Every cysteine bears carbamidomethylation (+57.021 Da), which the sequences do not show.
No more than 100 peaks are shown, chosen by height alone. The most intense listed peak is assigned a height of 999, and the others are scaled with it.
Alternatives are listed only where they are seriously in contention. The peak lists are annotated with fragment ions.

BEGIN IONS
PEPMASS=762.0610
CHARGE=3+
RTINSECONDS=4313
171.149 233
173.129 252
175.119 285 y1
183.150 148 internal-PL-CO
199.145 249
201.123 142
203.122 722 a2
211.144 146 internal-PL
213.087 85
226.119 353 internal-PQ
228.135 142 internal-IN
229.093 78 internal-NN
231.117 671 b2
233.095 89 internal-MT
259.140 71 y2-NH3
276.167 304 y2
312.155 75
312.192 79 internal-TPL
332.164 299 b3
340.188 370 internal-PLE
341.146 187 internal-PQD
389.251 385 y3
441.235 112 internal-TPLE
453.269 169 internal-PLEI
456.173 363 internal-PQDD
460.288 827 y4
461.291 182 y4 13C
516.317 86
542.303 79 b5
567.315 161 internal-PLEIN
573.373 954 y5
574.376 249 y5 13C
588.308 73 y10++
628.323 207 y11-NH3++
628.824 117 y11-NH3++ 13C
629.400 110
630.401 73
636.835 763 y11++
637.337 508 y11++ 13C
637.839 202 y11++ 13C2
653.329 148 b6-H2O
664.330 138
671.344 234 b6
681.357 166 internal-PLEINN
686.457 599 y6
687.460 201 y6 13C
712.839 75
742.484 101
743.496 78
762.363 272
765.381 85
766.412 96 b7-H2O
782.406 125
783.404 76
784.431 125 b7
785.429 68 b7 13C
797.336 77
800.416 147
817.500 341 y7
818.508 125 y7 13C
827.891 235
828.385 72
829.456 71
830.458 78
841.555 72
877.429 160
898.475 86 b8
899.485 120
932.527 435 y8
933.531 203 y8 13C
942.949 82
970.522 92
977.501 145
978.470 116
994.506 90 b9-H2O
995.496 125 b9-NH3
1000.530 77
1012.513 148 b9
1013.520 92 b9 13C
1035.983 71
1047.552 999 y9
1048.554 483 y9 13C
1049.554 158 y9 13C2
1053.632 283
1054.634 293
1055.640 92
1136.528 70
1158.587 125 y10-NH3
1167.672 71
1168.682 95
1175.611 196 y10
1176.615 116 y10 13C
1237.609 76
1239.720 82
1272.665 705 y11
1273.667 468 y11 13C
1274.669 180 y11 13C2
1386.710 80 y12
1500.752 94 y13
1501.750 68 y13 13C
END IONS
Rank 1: VMTPLEINNPQDDMLLAITR (secure, 99%)
Monoisotopic mass: 2283.1603 Da
Precursor error: +0.4 ppm
Matched intensity: 77%
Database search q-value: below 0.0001
Organism: Photorhabdus laumondii
Order taken from the database: V1-M2, P4-L5

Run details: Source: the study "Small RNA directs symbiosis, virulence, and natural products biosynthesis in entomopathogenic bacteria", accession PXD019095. The sample analysed here came from Photorhabdus laumondii. The study examines how the Hfq-dependent small RNA ArcZ controls specialized metabolite production in entomopathogenic bacteria by base-pairing with the mRNA of the repressor HexA. Label-free proteomics of bacterial cell pellets was used alongside transcriptomics to describe the regulon. Proteolytic enzyme: trypsin. Spectrometer: Q Exactive.